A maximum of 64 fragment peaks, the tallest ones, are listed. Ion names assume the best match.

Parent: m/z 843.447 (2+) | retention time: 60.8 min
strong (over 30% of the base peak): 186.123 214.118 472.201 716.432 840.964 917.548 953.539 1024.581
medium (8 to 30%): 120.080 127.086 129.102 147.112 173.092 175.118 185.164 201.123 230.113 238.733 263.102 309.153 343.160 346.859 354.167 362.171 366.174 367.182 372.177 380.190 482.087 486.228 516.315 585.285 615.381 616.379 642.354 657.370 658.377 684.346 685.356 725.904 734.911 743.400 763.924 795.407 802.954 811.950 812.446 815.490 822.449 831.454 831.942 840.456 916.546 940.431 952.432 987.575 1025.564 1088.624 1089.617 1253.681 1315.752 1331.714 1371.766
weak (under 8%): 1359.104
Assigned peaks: 175.118: y1+ +R, 642.354: y5+, 743.400: y6+ +T, 953.539: y8+ +PL, 1024.581: y9+ +A, 1253.681: y11+ +TQ, 263.102: b2+ +FD, 362.171: b3+ +V, 120.080: imm. F
Top candidate: FDVATQAPLTPEQLR [confident, 98%]
Mods: none
Theoretical neutral mass: 1684.8784 Da
Species: Bos taurus
Residues the ladder does not order: F1-D2, T5-Q6, P8-L9, P11-L14

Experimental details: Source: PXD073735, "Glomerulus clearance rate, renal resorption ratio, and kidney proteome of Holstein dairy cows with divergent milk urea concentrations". The sample derives from Bos taurus. Sample conditions: strain: German Holstein; material: kidney cortex and medulla; medium: total mixed ration, 15% crude protein. The protease used was trypsin. Spectrometer: Q Exactive HF.